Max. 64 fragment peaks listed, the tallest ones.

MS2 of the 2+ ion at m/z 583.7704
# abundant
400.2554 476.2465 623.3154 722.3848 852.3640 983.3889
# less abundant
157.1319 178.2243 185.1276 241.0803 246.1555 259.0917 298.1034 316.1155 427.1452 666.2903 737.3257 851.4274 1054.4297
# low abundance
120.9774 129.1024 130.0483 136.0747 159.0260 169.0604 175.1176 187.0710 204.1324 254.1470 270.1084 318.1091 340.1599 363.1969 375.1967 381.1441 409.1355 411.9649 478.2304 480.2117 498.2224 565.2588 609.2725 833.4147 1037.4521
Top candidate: EGEEVFTEAR
Probability: 0.99
Other contenders: none
Modified residues: none; Elemental formula: C49H75N13O20; Monoisotopic mass: 1165.5251 Da; Intensity explained: 49%; Backbone bonds with an ion: 8 of 9; Protein match: Uncharacterized protein (I4F81_011502, A0ACC3CFZ5); Observed mass: 1165.526 Da; Order taken from the database: E1-G2
Fragment assignments:
175.12 y1
246.16 y2
375.20 y3
476.25 y4
623.32 y5
722.38 y6
851.43 y7
187.07 b2
316.12 b3
833.41 y7-H2O
169.06 b2-H2O
298.10 b3-H2O
427.15 b4-H2O
241.08 int(EE-H2O)
259.09 int(EE)

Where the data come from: The sample under study is from Pyropia haitanensis. The sample: material: thalli; treatment: desiccation to 5% relative water content. Peptides were produced with trypsin as the protease. Acquisition: HCD on Orbitrap Fusion Lumos.